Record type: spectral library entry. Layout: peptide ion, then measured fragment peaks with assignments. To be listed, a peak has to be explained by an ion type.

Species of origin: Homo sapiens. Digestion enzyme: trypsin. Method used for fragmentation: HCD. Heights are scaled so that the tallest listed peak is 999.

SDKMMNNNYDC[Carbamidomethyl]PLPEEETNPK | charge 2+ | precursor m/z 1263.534
226.155	83	y2-H2O
227.102	68	int. PE
244.131	47	int. DK
244.165	590	y2
313.152	72	b3-H2O
331.162	95	b3
341.183	54	y3-NH3
356.145	43	int. PEE
358.210	242	y3
371.177	75	int. C[Carbamidomethyl]PL
444.191	239	b4-H2O
459.255	188	y4
462.201	381	b4
485.188	81	int. PEEE
586.233	93	int. PEEET
588.297	108	y5
593.246	200	b5
699.327	51	y6-H2O
700.276	207	int. PEEETN
717.337	165	y6
926.409	105	y8-NH3
943.438	999	y8
1153.561	366	y10
1213.457	72	b10
1313.597	228	y11
1428.638	98	y12
How sure: near certain, 99%

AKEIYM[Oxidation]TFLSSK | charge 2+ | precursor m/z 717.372
120.081	78	immonium F
129.102	999	y1-H2O
130.086	75	y1-NH3
136.075	175	immonium Y
147.112	177	y1
183.112	69	b2-NH3
200.139	255	b2
234.144	164	y2
311.170	106	b3-H2O
321.176	211	y3
329.181	290	b3
434.259	103	y4
442.265	63	b4
581.329	67	y5
682.379	76	y6
765.414	91	y7-CH4SO
829.408	56	y7
928.476	229	y8-CH4SO
992.473	113	y8
1041.562	109	y9-CH4SO
1170.603	159	y10-CH4SO
1234.599	80	y10
How sure: near certain, 99%

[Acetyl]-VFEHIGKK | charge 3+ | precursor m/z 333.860
110.071	319	immonium H
114.091	999	a1
120.081	400	immonium F
129.102	332	y1-H2O
130.086	143	y1-NH3
147.113	222	y1
186.124	150	int. GK
223.157	58	int. HI-CO
249.100	48	int. EH-H2O
249.122	130	int. FE-CO
251.151	64	int. HI
261.161	82	a2
267.110	74	int. EH
275.209	27	y2
277.119	60	int. FE
278.132	25	b4^2
291.690	163	y5^2
299.209	30	int. IGK
314.220	25	y3-H2O
327.859	28	parent-H2O^3
332.229	190	y3
347.207	89	y6-H2O^2
356.215	70	y6^2
414.177	130	int. FEH
420.743	100	y7-H2O^2
429.746	355	y7^2
445.314	178	y4
527.265	51	a4
555.259	60	b4
582.373	124	y5
711.418	93	y6
How sure: near certain, 99%